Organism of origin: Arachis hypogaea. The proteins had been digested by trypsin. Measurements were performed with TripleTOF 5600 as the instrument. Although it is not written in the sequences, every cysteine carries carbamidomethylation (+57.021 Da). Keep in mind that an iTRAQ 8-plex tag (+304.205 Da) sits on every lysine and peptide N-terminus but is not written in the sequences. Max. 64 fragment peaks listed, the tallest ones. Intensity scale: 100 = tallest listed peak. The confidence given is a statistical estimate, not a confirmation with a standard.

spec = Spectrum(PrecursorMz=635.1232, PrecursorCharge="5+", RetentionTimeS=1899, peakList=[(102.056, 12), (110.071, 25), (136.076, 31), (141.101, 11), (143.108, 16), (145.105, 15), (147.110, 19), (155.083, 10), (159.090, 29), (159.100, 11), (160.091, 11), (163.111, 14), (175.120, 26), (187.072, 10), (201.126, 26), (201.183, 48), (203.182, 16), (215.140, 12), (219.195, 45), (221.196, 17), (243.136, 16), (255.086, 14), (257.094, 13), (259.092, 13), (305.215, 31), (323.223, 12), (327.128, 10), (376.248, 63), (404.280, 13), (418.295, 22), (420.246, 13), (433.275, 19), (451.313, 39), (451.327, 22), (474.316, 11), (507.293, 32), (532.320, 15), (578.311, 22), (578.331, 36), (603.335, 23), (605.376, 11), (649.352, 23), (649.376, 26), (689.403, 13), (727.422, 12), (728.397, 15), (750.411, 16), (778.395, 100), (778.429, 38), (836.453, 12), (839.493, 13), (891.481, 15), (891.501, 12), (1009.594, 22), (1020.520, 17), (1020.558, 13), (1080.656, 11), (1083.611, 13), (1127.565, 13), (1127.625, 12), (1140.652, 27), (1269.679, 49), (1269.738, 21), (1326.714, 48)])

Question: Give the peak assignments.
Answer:
451.313: y1 +K
1009.594: y6
1140.652: y7 +M
1269.679: y8 +E
1326.714: y9 +G
376.248: b1 +A
507.293: b2 +M
578.331: b3 +A
649.376: b4 +A
778.395: b5 +E
891.501: b6 +I
1020.520: b7 +E
750.411: a5
327.128: int(PND)
102.056: immonium E

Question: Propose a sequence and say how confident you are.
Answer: AMAAEIEVVDGPNDEGEMFTRPGK - secure, 99%

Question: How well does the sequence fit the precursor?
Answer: We calculate m/z 635.1240, so the error is -1.3 ppm.